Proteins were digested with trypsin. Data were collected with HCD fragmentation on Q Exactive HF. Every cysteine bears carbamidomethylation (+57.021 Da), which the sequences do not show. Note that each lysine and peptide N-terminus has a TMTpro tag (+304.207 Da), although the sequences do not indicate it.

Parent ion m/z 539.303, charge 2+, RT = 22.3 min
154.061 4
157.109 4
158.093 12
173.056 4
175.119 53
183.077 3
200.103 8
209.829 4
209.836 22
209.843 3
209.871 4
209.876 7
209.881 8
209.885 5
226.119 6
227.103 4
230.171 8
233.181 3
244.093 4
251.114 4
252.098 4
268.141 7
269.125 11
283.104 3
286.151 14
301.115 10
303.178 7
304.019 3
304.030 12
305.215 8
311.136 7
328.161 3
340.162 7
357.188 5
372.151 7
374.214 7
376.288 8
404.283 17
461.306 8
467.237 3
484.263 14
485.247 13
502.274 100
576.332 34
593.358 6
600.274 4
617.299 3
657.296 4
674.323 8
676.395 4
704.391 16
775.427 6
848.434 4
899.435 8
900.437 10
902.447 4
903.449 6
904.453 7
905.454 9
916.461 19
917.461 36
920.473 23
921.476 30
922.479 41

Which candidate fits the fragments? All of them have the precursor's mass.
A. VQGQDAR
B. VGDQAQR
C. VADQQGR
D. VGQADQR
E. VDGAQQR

Answer: B
Number of matched b and y ions: 3 for A, 11 for B, 3 for C, 7 for D and 7 for E.

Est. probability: 99%
Assigned peaks: 175.12 -> y(1), 303.18 -> y(2), 374.21 -> y(3), 502.27 -> y(4), 617.30 -> y(5), 674.32 -> y(6), 404.28 -> b(1), 461.31 -> b(2), 576.33 -> b(3), 704.39 -> b(4), 775.43 -> b(5), 157.11 -> y(1)-H2O, 158.09 -> y(1)-NH3, 286.15 -> y(2)-NH3, 357.19 -> y(3)-NH3, 484.26 -> y(4)-H2O, 485.25 -> y(4)-NH3, 600.27 -> y(5)-NH3, 657.30 -> y(6)-NH3, 376.29 -> a(1), 676.40 -> a(4), 173.06 -> int GD, 200.10 -> int QA, 244.09 -> int DQ, 301.12 -> int GDQ, 328.16 -> int QAQ, 372.15 -> int GDQA, 305.22 -> whole tag